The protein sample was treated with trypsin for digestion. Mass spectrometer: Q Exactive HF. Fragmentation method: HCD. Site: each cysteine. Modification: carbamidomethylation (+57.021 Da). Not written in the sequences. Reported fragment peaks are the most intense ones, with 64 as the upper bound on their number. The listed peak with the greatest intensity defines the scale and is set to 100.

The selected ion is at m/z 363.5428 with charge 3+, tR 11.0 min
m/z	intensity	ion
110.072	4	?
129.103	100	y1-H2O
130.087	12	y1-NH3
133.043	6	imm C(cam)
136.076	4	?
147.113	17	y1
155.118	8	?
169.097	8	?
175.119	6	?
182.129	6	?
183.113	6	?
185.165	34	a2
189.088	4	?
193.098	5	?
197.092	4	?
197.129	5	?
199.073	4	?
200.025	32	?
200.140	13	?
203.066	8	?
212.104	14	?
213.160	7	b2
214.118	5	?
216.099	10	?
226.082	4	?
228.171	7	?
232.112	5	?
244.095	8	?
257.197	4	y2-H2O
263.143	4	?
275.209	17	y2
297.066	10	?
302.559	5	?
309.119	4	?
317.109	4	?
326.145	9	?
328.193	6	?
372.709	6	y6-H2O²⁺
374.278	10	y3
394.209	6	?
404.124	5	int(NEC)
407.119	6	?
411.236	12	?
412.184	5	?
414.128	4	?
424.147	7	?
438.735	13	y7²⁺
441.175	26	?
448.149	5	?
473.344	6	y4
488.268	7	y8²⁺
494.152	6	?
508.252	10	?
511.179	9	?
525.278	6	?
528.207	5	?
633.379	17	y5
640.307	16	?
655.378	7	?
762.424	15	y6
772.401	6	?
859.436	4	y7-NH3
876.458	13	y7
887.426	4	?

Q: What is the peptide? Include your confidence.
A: IVNECVVKK
Confidence: 99%

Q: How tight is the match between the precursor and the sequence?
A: Calculated m/z 363.5426 implies an error of +0.6 ppm.